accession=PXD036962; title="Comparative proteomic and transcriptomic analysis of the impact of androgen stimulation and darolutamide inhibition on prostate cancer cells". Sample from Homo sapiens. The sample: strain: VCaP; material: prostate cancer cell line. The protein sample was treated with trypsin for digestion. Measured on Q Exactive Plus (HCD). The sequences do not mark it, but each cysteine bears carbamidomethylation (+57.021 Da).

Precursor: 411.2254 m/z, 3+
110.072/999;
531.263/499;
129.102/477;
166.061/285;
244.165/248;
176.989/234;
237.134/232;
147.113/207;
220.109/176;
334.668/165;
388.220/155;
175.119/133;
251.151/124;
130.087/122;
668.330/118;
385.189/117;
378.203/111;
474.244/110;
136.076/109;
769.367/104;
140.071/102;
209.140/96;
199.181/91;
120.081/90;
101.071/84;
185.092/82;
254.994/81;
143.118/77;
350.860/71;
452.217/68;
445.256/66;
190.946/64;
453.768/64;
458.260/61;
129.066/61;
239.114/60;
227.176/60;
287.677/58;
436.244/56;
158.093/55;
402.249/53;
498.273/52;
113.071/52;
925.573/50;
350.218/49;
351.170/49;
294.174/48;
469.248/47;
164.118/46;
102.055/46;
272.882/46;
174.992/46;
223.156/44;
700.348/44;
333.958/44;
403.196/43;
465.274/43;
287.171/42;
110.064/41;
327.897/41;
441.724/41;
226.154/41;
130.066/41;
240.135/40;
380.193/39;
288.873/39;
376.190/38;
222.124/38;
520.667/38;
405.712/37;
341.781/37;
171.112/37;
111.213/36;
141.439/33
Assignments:
175.119	y1
474.244	y5
531.263	y6
668.330	y7
334.668	y7^2
769.367	y8
385.189	y8^2
498.273	y10^2
378.203	y11^3
237.134	b2
350.218	b3
158.093	y1-NH3
110.064	b2-H2O^2
209.140	a2
101.071	Q immonium
110.072	H immonium
Best match: VHLLTHGGGQGR (confidence 99%)
Modified residues: none; Molecular formula: C52H86N20O15; Theoretical neutral mass: 1230.6582 Da; Bonds covered: 8 of 11; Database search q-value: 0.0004; Source protein: Zinc finger protein ZXDC (ZXDC, Q2QGD7); Measured neutral mass: 1230.654 Da